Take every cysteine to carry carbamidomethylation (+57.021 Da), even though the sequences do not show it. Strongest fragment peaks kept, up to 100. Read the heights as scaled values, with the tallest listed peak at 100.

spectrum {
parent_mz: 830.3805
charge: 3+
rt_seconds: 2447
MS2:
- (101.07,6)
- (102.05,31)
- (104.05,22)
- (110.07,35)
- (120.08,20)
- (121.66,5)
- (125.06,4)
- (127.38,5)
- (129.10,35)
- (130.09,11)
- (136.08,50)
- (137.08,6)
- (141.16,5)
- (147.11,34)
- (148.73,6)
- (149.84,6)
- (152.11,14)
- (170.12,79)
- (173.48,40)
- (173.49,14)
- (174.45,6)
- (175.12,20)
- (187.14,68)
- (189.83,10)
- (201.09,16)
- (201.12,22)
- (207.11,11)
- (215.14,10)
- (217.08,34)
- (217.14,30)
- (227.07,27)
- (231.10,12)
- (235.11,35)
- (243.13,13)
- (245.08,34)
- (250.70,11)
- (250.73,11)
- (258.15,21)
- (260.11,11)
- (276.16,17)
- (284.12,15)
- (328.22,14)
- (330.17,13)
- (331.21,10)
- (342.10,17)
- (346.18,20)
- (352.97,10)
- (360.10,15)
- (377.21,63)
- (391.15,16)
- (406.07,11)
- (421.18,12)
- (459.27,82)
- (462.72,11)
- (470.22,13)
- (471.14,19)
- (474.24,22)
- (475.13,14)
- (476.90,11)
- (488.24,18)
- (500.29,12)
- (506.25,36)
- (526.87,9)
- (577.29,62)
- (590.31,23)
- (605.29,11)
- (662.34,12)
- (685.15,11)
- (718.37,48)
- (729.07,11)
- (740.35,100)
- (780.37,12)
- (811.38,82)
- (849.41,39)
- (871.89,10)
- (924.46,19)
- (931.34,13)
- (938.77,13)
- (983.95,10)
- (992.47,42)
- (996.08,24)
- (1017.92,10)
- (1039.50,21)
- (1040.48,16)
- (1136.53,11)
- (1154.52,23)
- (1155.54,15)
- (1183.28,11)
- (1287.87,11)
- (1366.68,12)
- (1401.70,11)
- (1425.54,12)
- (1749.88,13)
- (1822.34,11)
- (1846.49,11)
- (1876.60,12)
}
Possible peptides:
- MLK(hib)MQMLEDEDDLAYAETEK (fairly confident)
Calculated monoisotopic mass: 2488.1059 Da | Mass error: +5.5 ppm | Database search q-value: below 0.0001 | Protein: Cytoplasmic dynein 1 heavy chain 1 (Dync1h1, Q9JHU4) | Measured neutral mass: 2488.120 Da | Stretches of unproven order: M1-K3, L7-E10
Ion assignments: 147.11 is y1, 276.16 is y2, 377.21 is y3, 506.25 is y4, 577.29 is y5, 740.35 is y6, 811.38 is y7, 924.46 is y8, 1039.50 is y9, 1154.52 is y10, 459.27 is b3, 590.31 is b4, 718.37 is b5, 849.41 is b6, 129.10 is y1-H2O, 130.09 is y1-NH3, 258.15 is y2-H2O, 488.24 is y4-H2O, 1136.53 is y10-H2O, 217.14 is a2, 342.10 is int(DED-H2O), 360.10 is int(DED), 391.15 is int(MQM), 474.24 is int(K(hib)MQ), 475.13 is int(DEDD), 101.07 is imm. Q, 102.05 is imm. E, 104.05 is imm. M, 136.08 is imm. Y

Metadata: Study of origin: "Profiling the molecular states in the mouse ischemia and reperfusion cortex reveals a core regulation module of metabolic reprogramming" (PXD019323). Taxonomy: Mus musculus. Protease for the digest: trypsin. Spectra were acquired by HCD fragmentation; the instrument was Q Exactive Plus.